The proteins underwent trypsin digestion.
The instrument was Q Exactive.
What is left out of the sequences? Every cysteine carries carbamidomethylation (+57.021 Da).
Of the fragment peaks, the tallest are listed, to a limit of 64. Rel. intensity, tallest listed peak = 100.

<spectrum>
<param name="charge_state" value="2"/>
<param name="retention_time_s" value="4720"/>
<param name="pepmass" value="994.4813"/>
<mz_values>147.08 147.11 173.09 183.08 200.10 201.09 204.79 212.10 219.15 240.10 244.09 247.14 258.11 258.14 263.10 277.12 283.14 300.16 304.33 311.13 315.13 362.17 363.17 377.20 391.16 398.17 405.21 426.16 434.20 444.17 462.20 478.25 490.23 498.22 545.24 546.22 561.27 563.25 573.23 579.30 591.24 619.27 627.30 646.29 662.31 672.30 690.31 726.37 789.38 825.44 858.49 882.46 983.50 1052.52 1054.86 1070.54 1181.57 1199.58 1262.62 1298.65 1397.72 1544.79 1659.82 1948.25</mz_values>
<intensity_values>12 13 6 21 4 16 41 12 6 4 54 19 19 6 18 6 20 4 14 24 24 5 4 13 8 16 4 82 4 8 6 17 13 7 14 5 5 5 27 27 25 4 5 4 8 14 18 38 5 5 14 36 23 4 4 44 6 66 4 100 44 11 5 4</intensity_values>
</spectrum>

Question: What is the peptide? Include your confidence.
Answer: EAGADFVVESTGVFTTTEK, 99%

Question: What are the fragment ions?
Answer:
147.11 y1
173.09 a2
183.08 b2-H2O
200.10 int AGA
201.09 b2
219.15 int FV-CO
240.10 b3-H2O
244.09 int GAD
247.14 int FV
258.11 b3
258.14 y2-H2O
263.10 int DF
311.13 b4-H2O
315.13 int AGAD
362.17 int DFV
377.20 y3
391.16 int GADF
405.21 int TGVF
426.16 b5-H2O
444.17 b5
478.25 y4
563.25 a6
573.23 b6-H2O
579.30 y5
591.24 b6
662.31 a7
672.30 b7-H2O
690.31 b7
726.37 y6
789.38 b8
825.44 y7
882.46 y8
983.50 y9
1052.52 y10-H2O
1070.54 y10
1181.57 y11-H2O
1199.58 y11
1298.65 y12
1397.72 y13
1544.79 y14
1659.82 y15

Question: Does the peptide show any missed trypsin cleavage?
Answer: The peptide contains none.

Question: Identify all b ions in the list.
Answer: b2, b3, b5, b6, b7 and b8.

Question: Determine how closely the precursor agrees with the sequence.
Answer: The expected m/z is 994.4784, making the error +2.9 ppm.